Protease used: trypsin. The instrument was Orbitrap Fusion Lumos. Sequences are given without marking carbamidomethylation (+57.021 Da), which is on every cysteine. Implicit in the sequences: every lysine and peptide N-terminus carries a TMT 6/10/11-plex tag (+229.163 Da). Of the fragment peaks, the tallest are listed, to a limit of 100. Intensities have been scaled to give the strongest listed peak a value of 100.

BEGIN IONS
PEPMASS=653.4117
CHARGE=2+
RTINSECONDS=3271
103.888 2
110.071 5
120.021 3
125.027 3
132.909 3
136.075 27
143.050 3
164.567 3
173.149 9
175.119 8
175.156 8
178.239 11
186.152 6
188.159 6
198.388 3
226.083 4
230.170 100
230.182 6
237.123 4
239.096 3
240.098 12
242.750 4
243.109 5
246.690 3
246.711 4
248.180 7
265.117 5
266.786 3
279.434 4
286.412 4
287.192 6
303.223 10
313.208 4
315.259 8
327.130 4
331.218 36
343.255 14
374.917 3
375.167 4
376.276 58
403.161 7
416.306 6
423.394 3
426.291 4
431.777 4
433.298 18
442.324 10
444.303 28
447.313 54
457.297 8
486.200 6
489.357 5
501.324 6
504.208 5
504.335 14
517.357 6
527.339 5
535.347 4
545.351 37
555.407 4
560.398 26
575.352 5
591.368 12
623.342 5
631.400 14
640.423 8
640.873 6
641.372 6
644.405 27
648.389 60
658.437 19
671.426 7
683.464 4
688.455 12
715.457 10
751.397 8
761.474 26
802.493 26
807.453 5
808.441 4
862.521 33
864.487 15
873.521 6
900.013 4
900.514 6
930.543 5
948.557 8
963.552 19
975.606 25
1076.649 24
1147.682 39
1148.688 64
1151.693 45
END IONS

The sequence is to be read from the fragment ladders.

Precursor neutral mass is 1304.809 Da (m/z 653.4117, charge state 2+).

y ladder as read from the C-terminus, with water plus a proton (19.018) as the base:
y1 376.276: +357.258 = K(+229.16)
y2 433.298: +57.022 = G
y3 504.335: +71.037 = A
y4 591.368: +87.033 = S
y5 648.389: +57.021 = G
y6 761.474: +113.085 = L/I
y7 862.521: +101.047 = T
y8 975.606: +113.085 = L/I
The gap from the last y ion to the whole peptide (MH+) is 330.21, which corresponds to T with the terminal +229.16

b series, N-terminal residue first, counted from a proton (1.007):
b1 331.218: +330.211 = T with the terminal +229.16
b2 444.303: +113.085 = L/I
b3 545.351: +101.048 = T
b4 658.437: +113.086 = L/I
b5 715.457: +57.020 = G
b6 802.493: +87.036 = S
b7 873.521: +71.028 = A
b8 930.543: +57.022 = G
Beyond the last b ion, up to the whole peptide (MH+, less water): 357.26 = K(+229.16)

The peptide matched here is TLTIGSAGK; its mass is calculated as 1304.807 Da. The steps do not tell L from I, so the letters chosen there are not shown by the ladders.

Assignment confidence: 99%
Peaks accounted for:
230.170,whole tag
303.223,a1
331.218,b1
376.276,y1
416.306,a2
426.291,b2-H2O
433.298,y2
444.303,b2
504.335,y3
517.357,a3
527.339,b3-H2O
545.351,b3
591.368,y4
640.423,b4-H2O
644.405,precursor-H2O^2
648.389,y5
658.437,b4
715.457,b5
761.474,y6
802.493,b6
862.521,y7
873.521,b7
930.543,b8
975.606,y8